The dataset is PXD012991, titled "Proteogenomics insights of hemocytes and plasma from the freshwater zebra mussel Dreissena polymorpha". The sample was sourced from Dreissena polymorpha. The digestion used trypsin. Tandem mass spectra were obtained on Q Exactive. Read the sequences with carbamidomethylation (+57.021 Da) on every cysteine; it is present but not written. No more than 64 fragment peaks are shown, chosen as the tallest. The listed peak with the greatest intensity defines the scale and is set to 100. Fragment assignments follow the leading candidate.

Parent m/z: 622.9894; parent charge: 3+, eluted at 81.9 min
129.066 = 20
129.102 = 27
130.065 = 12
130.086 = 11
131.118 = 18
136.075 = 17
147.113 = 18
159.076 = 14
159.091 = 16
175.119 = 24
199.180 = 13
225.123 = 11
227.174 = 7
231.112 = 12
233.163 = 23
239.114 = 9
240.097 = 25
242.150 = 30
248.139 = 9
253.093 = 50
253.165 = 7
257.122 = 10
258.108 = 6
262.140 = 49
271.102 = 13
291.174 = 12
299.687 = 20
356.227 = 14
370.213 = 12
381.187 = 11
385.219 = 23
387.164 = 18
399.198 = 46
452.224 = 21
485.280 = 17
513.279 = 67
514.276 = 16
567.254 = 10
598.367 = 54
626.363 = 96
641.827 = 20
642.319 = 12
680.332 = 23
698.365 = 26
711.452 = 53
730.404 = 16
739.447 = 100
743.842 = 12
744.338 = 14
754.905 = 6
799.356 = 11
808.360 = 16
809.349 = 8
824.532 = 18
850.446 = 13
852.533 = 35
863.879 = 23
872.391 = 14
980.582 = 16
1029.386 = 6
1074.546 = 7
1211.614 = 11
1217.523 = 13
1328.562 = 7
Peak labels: imm. Y at 136.075, b2 at 159.076, y1 at 175.119, y3 at 452.224, y4 at 567.254, y11^2 at 641.827, y5 at 680.332, y12^2 at 698.365, y13^2 at 754.905, y7 at 850.446, b11 at 1074.546
First choice: TGEALIPVDVGILDNYR plus a sodium ion in place of a proton (+21.982 Da), site not determined
Probability: 40%
Runners-up: another sequence or form, probability 60%